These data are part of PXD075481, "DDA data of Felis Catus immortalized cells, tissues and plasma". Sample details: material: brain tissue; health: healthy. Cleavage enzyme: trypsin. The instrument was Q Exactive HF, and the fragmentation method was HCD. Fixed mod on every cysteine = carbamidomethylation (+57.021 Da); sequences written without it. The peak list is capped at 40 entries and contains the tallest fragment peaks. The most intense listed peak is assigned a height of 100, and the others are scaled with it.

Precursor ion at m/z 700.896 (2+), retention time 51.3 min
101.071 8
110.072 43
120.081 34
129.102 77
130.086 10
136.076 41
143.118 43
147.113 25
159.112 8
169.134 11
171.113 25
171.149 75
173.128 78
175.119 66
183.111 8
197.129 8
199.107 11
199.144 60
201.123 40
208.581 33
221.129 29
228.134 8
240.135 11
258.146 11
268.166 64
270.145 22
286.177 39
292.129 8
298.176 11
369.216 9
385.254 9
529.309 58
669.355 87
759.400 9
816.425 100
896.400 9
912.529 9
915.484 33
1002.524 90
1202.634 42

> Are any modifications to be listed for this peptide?
None to report.

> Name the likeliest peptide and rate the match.
* VVSISVGTEGPVTR (prob. 99%)

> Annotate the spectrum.
175.12 y1; 529.31 y5; 759.40 y7; 816.43 y8; 915.48 y9; 1002.52 y10; 1202.63 y12; 199.14 b2; 286.18 b3; 268.17 b3-H2O; 171.15 a2; 169.13 internal-PV-CO; 173.13 internal-SI-CO; 183.11 internal-SI-H2O; 197.13 internal-PV; 201.12 internal-SI; 240.14 internal-VGT-H2O; 258.15 internal-VGT; 298.18 internal-PVT

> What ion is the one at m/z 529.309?
The signal at m/z 529.309 corresponds to y5, namely the last 5 residues (GPVTR), charge 1+.

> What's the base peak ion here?
The peak at m/z 816.425 belongs to y8, i.e. the last 8 residues (GTEGPVTR), charge 1+.

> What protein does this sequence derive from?
Cortactin-binding protein 2 (CTTNBP2, A0M8T5), residues 290 to 303.